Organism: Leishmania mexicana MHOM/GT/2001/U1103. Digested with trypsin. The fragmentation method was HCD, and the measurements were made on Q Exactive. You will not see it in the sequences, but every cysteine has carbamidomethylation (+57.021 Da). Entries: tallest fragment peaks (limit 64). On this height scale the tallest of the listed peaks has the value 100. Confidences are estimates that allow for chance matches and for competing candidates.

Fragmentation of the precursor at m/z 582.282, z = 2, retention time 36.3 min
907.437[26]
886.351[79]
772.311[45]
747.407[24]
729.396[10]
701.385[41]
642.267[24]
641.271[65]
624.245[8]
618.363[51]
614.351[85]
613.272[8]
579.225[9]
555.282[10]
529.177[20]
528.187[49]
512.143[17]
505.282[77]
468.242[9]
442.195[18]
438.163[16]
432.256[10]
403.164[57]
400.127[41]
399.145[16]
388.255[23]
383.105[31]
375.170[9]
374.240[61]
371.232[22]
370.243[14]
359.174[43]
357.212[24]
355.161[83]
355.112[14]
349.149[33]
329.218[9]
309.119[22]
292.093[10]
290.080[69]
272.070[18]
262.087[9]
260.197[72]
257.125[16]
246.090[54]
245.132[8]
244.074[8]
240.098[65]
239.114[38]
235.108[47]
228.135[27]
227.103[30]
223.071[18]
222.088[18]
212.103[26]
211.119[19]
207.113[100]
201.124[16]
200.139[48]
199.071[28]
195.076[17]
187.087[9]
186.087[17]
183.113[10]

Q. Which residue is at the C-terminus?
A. The residue is lysine (K).

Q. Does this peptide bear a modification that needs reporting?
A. None.

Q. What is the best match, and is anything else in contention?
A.
* QQCELMNIK (confidence 0.99)

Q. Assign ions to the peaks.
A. b7-H2O 886.351 | y4 505.282 | y2 260.197 | CE internal 290.080 | b2-NH3 240.098 | b5-H2O 641.271 | y3 374.240 | CEL internal 403.164 | MN internal 246.090 | y5 618.363 | b4-H2O 528.187 | NI-CO internal 200.139 | b6-H2O 772.311 | LMN internal 359.174 | b3-NH3 400.127 | b2-H2O 239.114 | NI internal 228.135 | y7 907.437 | y3-NH3 357.212 | y6 747.407 | CE-H2O internal 272.070 | b2 257.125 | b3-H2O 399.145 | y6-H2O 729.396 | CE-CO internal 262.087 | LM internal 245.132
Likely interfering peptide: YANLSPEQLK (2+), giving b2 235.108 | b3 349.149 | y3 388.255 | y5 614.351 | y6 701.385